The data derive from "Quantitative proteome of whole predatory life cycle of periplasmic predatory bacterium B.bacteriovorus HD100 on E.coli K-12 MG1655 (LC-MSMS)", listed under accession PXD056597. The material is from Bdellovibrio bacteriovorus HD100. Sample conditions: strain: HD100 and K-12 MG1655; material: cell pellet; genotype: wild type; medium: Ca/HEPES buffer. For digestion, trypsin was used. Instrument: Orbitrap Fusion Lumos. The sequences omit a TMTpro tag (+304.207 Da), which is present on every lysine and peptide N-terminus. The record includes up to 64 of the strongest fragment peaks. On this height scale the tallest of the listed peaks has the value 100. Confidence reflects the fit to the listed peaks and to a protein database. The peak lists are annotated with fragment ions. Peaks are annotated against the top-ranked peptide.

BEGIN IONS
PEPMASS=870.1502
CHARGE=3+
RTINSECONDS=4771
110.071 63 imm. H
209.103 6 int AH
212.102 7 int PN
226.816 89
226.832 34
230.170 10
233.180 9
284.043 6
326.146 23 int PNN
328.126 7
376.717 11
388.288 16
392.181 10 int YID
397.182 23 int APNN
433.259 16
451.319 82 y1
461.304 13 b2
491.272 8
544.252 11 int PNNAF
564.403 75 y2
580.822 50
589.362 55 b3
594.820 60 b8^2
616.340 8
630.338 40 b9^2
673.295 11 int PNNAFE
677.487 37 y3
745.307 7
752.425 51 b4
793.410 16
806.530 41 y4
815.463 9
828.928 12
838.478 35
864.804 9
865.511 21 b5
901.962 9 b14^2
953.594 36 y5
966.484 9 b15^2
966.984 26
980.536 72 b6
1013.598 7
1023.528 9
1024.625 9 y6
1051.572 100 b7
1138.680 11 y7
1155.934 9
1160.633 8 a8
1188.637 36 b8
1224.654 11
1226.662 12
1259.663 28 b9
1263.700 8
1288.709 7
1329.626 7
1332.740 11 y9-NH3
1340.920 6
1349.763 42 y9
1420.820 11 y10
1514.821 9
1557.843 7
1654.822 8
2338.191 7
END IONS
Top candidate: GVQYIDAHAPNNAFEILK [99%]
Modifications: only the fixed ones | Molecular formula: C107[13C]14H188N26[15N]4O33 | Intensity explained: 68% | Bonds covered: 15 of 17 | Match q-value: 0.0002 | Protein: Lipid A biosynthesis lauroyl acyltransferase (msbB, Q6MMX3) | Residues: 161-178 | Species: Bdellovibrio bacteriovorus | Neutral mass: 2607.429 Da | Order not shown by the fragments: G1-V2, P10-N11